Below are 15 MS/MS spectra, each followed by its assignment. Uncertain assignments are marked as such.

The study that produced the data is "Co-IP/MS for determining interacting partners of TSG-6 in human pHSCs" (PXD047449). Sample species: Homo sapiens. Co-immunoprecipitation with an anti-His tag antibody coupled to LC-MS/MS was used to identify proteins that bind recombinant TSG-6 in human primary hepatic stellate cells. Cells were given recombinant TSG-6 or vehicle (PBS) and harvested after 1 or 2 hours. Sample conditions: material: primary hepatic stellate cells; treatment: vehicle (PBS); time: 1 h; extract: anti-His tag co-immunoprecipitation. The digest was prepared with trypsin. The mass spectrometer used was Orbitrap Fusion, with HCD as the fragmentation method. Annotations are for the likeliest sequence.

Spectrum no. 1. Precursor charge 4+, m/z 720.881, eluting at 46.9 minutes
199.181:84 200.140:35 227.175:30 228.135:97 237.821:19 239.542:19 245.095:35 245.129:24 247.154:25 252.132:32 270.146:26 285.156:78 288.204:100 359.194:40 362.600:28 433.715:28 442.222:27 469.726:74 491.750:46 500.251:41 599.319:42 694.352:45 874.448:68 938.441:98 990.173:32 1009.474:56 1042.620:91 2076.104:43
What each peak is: {"199.181": "a2", "227.175": "b2", "285.156": "AVN internal", "288.204": "y2", "359.194": "STVA internal", "469.726": "y8(2+)", "500.251": "PFSPA internal", "599.319": "PFSPAV internal", "694.352": "y6", "874.448": "y8-64", "938.441": "y8", "1009.474": "y9"}
Putative peptide: LIPFSPAVNTSVSTVASTVAPM[Oxidation]YAGDLR
Estimated confidence: low, 60%
Lower-ranked matches: none in contention
Precursor neutral mass: 2879.495 Da

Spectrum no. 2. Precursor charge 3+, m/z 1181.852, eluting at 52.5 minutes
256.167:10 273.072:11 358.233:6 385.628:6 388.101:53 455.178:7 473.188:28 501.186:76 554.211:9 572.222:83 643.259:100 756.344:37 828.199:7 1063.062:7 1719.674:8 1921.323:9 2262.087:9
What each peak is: no ion series assigned
Putative peptide: no reliable match
Precursor neutral mass: 3542.534 Da

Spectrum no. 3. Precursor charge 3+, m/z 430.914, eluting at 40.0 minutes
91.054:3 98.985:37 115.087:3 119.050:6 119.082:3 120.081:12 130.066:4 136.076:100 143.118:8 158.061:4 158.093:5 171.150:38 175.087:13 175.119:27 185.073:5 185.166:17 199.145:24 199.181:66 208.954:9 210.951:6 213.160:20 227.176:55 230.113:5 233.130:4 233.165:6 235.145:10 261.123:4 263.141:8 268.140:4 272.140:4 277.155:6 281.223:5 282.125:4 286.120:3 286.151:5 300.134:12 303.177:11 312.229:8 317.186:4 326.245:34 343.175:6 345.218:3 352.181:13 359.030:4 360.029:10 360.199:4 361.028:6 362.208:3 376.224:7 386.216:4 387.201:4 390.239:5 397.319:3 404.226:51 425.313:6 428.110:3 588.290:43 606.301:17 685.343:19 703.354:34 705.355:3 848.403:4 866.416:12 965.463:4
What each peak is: no ion series assigned
Putative peptide: not identified
Precursor neutral mass: 1289.720 Da

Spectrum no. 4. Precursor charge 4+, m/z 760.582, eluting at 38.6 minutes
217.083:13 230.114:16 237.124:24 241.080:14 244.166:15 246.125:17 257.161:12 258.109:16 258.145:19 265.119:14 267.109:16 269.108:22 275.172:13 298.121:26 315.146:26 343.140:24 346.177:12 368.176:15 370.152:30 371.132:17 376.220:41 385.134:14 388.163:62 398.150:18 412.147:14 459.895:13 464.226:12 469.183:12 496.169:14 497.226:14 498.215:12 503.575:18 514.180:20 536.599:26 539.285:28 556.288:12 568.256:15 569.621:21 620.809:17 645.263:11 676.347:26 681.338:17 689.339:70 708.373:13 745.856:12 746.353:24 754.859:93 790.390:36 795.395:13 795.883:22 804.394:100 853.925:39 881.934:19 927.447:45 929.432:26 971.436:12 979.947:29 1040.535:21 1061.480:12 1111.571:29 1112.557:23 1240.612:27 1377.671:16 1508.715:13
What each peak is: no ion series assigned
Putative peptide: not identified
Precursor neutral mass: 3038.299 Da

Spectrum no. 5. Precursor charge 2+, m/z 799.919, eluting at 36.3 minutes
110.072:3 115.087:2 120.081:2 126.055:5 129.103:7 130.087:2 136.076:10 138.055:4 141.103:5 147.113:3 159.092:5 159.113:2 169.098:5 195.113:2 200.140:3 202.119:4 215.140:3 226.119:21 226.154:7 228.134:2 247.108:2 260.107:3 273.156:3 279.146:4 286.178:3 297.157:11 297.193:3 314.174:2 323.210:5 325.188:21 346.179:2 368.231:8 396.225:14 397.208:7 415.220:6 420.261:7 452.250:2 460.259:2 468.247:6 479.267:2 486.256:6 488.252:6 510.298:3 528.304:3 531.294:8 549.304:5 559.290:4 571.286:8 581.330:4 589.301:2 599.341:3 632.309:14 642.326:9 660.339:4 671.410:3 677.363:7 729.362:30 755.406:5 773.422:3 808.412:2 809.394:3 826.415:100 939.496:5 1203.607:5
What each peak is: no ion series assigned
Putative peptide: no peptide assigned
Precursor neutral mass: 1597.823 Da

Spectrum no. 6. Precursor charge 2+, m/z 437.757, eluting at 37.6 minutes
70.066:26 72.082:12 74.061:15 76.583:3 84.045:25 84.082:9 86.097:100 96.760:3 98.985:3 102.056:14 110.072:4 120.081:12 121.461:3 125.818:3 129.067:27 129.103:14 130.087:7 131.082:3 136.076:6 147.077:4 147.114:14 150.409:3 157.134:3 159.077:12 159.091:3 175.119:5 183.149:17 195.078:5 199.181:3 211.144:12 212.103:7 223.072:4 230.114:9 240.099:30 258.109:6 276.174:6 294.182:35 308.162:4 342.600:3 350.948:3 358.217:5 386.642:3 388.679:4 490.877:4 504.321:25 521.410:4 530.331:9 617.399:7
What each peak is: {"70.066": "imm P", "84.045": "imm E-18", "84.082": "imm K-17", "86.097": "imm L/I", "102.056": "a1", "120.081": "imm F", "129.103": "y1-18", "130.087": "y1-17", "147.114": "y1", "183.149": "LP-28 internal", "211.144": "LP internal", "230.114": "a2", "240.099": "b2-18", "258.109": "b2", "276.174": "y2-18", "294.182": "y2", "358.217": "PIF internal", "504.321": "y4", "617.399": "y5"}
Putative peptide: EQLPIFK
Estimated confidence: low, 45%
Lower-ranked matches: none in contention
Precursor neutral mass: 873.499 Da

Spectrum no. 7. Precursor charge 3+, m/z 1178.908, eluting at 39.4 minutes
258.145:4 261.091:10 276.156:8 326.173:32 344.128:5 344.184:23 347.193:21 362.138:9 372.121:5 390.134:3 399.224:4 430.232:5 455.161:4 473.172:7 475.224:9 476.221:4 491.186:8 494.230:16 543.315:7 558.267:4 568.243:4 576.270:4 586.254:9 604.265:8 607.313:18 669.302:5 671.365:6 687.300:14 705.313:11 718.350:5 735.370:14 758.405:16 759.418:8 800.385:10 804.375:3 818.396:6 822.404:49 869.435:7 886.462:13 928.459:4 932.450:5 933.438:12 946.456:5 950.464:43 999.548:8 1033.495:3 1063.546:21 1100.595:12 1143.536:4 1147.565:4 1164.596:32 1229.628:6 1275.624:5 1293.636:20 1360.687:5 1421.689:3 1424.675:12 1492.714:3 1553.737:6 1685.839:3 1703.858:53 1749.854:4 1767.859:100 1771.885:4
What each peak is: no ion series assigned
Putative peptide: no confident match
Precursor neutral mass: 3533.702 Da

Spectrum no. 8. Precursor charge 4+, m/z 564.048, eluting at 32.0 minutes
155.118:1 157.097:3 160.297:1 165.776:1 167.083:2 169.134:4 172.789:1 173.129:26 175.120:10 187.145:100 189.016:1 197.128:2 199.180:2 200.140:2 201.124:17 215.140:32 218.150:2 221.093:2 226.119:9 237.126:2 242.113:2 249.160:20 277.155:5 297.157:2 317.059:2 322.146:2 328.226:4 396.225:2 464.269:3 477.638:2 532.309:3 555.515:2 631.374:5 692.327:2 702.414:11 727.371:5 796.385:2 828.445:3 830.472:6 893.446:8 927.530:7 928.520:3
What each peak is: no ion series assigned
Putative peptide: no reliable match
Precursor neutral mass: 2252.163 Da

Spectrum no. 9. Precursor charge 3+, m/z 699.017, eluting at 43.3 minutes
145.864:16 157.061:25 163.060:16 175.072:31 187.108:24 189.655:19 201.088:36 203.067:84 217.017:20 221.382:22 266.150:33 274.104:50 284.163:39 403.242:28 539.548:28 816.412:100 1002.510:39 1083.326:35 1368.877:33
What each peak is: no ion series assigned
Putative peptide: unassigned
Precursor neutral mass: 2094.029 Da

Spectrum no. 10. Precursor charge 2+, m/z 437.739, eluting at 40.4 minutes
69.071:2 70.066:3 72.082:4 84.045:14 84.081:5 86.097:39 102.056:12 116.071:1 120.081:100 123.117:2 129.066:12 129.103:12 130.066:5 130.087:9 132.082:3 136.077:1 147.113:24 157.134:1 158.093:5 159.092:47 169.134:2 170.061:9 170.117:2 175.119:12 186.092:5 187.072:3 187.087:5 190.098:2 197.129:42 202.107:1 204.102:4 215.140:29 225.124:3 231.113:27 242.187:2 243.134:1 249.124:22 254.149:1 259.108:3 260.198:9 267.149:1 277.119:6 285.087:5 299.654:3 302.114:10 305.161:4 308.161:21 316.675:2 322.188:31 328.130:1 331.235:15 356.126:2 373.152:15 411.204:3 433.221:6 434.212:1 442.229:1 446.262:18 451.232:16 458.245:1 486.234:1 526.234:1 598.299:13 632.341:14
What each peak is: {"84.045": "imm E-18", "84.081": "imm K-17", "86.097": "imm L/I", "102.056": "a1", "129.103": "y1-18", "130.087": "y1-17", "147.113": "y1", "159.092": "imm W", "215.140": "a2", "225.124": "b2-18", "242.187": "y2-18", "243.134": "b2", "260.198": "y2", "308.161": "y5-17(2+)", "316.675": "y5(2+)", "331.235": "y3", "373.152": "WDA internal", "411.204": "b3-18", "446.262": "y4", "486.234": "IWDA internal", "526.234": "b4-18", "632.341": "y5"}
Putative peptide: EIWDALK
Estimated confidence: medium, 80%
Lower-ranked matches: none in contention
Precursor neutral mass: 873.463 Da

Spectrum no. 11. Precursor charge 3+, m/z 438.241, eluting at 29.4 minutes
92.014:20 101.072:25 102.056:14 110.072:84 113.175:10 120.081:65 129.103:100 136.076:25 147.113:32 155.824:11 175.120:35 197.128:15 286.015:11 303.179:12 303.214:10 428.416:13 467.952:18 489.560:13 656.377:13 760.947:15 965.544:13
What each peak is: no ion series assigned
Putative peptide: no peptide assigned
Precursor neutral mass: 1311.701 Da

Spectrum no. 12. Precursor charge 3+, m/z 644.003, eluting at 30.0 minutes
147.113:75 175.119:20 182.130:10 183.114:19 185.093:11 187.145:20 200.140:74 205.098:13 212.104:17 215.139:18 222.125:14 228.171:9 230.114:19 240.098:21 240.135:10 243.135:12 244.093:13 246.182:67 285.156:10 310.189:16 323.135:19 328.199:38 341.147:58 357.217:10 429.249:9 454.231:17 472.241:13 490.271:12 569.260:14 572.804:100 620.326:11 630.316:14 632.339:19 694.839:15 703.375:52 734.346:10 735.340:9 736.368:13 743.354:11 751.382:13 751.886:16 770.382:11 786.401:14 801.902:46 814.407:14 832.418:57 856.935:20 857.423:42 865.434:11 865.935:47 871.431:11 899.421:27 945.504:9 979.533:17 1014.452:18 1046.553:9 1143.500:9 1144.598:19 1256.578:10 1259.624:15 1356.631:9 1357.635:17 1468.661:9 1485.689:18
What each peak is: no ion series assigned
Putative peptide: not identified
Precursor neutral mass: 1928.987 Da

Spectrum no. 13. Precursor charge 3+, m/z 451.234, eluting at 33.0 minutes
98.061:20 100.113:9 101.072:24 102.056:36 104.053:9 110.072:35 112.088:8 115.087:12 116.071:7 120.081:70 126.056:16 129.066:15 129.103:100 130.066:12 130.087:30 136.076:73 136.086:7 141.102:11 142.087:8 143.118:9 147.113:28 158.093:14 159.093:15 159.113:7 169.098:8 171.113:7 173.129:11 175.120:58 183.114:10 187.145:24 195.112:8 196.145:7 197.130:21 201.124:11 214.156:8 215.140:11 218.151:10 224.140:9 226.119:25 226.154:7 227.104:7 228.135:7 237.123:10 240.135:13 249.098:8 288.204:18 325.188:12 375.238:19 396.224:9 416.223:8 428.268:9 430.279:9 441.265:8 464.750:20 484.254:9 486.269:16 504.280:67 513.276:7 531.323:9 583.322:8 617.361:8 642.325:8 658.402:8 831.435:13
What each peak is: no ion series assigned
Putative peptide: not identified
Precursor neutral mass: 1350.680 Da

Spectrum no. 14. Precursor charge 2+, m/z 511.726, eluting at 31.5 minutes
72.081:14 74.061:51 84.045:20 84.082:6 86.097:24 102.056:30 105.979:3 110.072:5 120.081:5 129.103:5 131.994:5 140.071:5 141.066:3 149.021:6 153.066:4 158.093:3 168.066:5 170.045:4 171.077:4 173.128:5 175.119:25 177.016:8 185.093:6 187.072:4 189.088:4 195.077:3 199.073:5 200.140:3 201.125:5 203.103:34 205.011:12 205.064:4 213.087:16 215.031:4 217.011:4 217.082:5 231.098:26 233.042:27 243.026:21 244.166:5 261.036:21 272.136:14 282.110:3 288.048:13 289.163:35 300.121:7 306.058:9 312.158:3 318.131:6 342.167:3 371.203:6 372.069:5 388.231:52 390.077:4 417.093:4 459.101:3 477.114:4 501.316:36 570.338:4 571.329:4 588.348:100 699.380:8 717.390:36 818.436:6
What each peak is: no ion series assigned
Putative peptide: unassigned
Precursor neutral mass: 1021.437 Da

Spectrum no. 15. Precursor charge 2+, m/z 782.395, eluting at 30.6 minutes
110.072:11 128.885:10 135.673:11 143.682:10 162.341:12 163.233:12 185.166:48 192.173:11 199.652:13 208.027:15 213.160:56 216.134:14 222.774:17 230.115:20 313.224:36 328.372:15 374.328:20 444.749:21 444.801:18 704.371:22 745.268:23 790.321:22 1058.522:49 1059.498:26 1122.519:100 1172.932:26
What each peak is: {"185.166": "a2", "213.160": "b2", "216.134": "y2-18", "1059.498": "b9"}
Putative peptide: LVYEPC[Propionamide]SPVDGVSK
Estimated confidence: low, 45%
Lower-ranked matches: none in contention
Precursor neutral mass: 1562.775 Da